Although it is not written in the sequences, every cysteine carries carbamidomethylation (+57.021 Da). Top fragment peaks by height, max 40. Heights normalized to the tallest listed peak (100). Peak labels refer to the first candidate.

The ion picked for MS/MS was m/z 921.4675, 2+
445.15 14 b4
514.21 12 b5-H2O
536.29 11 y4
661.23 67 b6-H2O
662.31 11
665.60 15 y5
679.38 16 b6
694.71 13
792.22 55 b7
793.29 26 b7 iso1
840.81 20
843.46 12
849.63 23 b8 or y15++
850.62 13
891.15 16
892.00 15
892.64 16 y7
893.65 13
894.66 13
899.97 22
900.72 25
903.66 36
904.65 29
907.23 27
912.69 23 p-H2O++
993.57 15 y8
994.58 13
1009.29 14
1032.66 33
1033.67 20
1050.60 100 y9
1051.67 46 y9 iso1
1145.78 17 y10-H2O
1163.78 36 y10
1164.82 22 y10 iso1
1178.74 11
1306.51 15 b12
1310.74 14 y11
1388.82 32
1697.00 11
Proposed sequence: [Carbamyl]-TVNSSFIGTNLEEFLK
Confidence: 85%
Other candidates: n/a
Mods: carbamylation on the N-terminus; Precursor error: -0.1 ppm; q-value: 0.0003; Source protein: Uncharacterized isochorismatase family protein YrdC (yrdC, O07081); Residues: 86-101; Observed mass: 1840.920 Da; Residues the ladder does not order: T1-S4, N10-L11, E13-K16

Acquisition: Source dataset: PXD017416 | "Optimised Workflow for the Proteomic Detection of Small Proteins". The sample comes from Bacillus subtilis subsp. subtilis str. 168. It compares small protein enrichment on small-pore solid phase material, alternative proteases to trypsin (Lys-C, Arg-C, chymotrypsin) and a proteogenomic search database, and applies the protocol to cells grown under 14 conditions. Conditions of this sample: strain: 168 trp+; material: cells; extract: Lys-C digest; method: LTQ Orbitrap Elite, CID. Digestion of the proteins employed trypsin. Spectra were acquired by CID fragmentation. Expect fragment mass errors of up to 0.5 m/z.